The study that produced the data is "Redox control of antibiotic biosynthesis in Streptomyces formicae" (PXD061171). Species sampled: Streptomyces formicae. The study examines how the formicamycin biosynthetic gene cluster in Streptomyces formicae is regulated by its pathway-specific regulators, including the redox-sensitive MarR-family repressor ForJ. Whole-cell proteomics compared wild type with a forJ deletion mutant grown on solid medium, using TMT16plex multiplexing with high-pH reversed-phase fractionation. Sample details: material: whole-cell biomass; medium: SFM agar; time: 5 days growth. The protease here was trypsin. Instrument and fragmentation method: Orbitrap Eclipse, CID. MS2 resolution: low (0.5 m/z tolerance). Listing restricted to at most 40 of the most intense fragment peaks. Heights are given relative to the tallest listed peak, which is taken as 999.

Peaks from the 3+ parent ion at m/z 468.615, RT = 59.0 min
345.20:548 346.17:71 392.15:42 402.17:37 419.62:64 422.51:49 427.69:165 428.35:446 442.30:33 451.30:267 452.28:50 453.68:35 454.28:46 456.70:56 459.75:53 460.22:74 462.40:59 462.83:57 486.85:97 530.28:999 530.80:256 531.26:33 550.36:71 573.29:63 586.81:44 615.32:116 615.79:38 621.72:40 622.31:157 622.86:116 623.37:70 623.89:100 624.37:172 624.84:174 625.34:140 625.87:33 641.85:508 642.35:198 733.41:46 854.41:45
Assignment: [+304.2071]-REQLLDIGR - very likely, 95%
Modified residues: a TMTpro tag on the N-terminus | Matched intensity: 31% | Cleavages seen: 4 of 8 | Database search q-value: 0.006 | Taxon: Streptomyces formicae | Precursor neutral mass: 1402.823 Da | Stretches of unproven order: R1-L5
Fragment matches: b6^2+ = 530.28, y3 = 345.20, b8^2+ = 615.32, y4 = 460.22, b7^2+ = 586.81